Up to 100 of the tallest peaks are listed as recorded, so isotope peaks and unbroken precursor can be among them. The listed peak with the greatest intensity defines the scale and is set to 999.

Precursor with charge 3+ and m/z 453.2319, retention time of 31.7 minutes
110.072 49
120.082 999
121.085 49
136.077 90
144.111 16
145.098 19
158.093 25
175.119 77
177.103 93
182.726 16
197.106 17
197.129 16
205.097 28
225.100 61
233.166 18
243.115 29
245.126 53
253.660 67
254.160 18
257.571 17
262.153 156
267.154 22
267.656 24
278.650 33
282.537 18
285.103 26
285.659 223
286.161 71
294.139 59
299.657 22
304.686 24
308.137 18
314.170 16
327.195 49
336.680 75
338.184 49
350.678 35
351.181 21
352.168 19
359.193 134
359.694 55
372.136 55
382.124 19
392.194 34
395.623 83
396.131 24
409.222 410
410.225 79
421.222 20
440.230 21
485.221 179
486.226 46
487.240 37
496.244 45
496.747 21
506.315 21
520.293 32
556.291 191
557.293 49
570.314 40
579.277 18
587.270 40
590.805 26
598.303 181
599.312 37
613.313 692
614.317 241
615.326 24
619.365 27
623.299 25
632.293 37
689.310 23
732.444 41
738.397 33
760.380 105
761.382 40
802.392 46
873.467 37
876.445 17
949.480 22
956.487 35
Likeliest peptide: LSHM[Oxidation]LFGFFSR
Reliability: 0.99
Other contenders: -
Modified residues: oxidation on M4
Elemental formula: C64H92N16O15S
Monoisotopic mass: 1356.6649 Da
Mass error: +6.6 ppm
Bond coverage: 8 of 10
Source protein: Nitrate reductase (C3Y92_01875, A0A4P6HHU4)
Location: 193-203
Precursor neutral mass: 1356.674 Da
Residues the ladder does not order: L1-H3
Fragment annotation: 110.072 -> imm H | 120.082 -> imm F | 121.085 -> imm F isotope | 158.093 -> y1-NH3+ | 175.119 -> y1+ | 177.103 -> internal FG-CO | 197.106 -> internal SH-CO | 205.097 -> internal FG | 225.100 -> internal SH | 243.115 -> b4++ | 245.126 -> y2-NH3+ | 262.153 -> y2+ | 278.650 -> y4++ | 285.103 -> internal HM[Oxidation] | 299.657 -> b5++ | 338.184 -> b3+ | 352.168 -> internal FGF | 372.136 -> internal SHM[Oxidation] | 392.194 -> y3-NH3+ | 409.222 -> y3+ | 410.225 -> y3+ isotope | 421.222 -> b4-CH4SO+ | 485.221 -> b4+ | 486.226 -> b4+ isotope | 556.291 -> y4+ | 557.293 -> y4+ isotope | 570.314 -> a5+ | 598.303 -> b5+ | 599.312 -> b5+ isotope | 613.313 -> y5+ | 614.317 -> y5+ isotope | 615.326 -> y5+ 2nd isotope | 738.397 -> b7-CH4SO+ | 760.380 -> y6+ | 761.382 -> y6+ isotope | 802.392 -> b7+ | 873.467 -> y7+

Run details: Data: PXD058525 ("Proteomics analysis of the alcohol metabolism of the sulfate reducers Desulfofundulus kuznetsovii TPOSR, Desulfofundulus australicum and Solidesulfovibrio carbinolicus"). Mid-exponential cells pelleted, sonicated, reduced (DTT), urea-denatured, acrylamide-alkylated, protein aggregation capture on magnetic beads, on-bead trypsin digestion, C8 cleanup; label-free nLC-MS/MS on Orbitrap Exploris 480. Sample conditions: material: cells; genotype: wild type; treatment: electron donor: ethanol; dose: 20 mM; medium: sulfate basal medium with cobalt and vitamin B12; time: mid-exponential phase. Proteolysis was carried out with trypsin. Acquired on Orbitrap Exploris 480 with HCD.